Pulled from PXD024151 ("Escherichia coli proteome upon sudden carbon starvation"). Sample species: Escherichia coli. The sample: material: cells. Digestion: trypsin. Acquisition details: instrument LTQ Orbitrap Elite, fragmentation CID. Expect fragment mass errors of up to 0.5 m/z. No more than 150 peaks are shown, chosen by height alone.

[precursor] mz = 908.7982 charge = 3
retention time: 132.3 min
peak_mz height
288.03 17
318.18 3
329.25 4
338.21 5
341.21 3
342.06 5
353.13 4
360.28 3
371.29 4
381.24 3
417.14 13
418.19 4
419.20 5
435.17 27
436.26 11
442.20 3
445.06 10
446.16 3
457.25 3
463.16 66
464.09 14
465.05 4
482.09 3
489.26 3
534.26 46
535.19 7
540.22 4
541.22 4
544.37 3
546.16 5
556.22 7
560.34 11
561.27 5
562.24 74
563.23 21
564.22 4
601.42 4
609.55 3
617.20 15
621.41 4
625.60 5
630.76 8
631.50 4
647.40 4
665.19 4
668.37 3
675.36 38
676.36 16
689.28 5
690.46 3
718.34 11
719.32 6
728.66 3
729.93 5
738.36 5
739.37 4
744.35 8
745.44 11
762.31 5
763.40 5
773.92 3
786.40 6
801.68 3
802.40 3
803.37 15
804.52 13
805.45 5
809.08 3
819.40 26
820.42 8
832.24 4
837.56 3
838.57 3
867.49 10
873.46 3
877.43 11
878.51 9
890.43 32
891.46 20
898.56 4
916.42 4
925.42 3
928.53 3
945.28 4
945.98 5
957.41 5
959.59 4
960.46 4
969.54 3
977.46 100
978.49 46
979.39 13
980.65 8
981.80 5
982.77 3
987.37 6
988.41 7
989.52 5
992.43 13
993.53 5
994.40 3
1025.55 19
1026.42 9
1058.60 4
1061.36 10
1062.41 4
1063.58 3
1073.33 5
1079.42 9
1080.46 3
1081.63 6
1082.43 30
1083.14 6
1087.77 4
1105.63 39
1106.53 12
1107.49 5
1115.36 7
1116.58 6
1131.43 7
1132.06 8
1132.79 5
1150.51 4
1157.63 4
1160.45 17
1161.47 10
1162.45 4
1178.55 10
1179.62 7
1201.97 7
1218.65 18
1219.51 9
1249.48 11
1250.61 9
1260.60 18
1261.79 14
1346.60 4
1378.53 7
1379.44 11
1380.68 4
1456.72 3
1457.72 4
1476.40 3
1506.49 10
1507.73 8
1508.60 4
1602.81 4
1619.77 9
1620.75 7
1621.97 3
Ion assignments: 288.03: y2, 417.14: y3, 617.20: y5, 718.34: y6, 819.40: y7, 890.43: y8, 977.46: y9, 1105.63: y10, 1218.65: y11, 1346.60: y12, 738.36: y13²⁺, 773.92: y14²⁺, 1025.55: y19²⁺, 1082.43: y20²⁺, 463.16: b4, 562.24: b5, 675.36: b6, 762.31: b7, 877.43: b8, 992.43: b9, 1079.42: b10, 1178.55: b11, 1249.48: b12, 1378.53: b13, 1619.77: b15, 960.46: y9-NH3, 744.35: b7-H2O, 1061.36: b10-H2O, 1160.45: b11-H2O, 435.17: a4, 534.26: a5, 418.19: y3+i, 464.09: b4+i, 563.23: b5+i, 676.36: b6+i, 719.32: y6+i, 820.42: y7+i, 891.46: y8+i, 978.49: y9+i, 993.53: b9+i, 1080.46: b10+i, 1106.53: y10+i, 1179.62: b11+i, 1219.51: y11+i, 1620.75: b15+i
Best candidate: [-17.0265]-QLTHVLSDDSVAEQLKSATTAEELR
Confidence: 0.99
Precursor mass error: +4.2 ppm; Bonds covered: 19 of 24; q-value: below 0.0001; Organism: Escherichia coli; Measured neutral mass: 2723.373 Da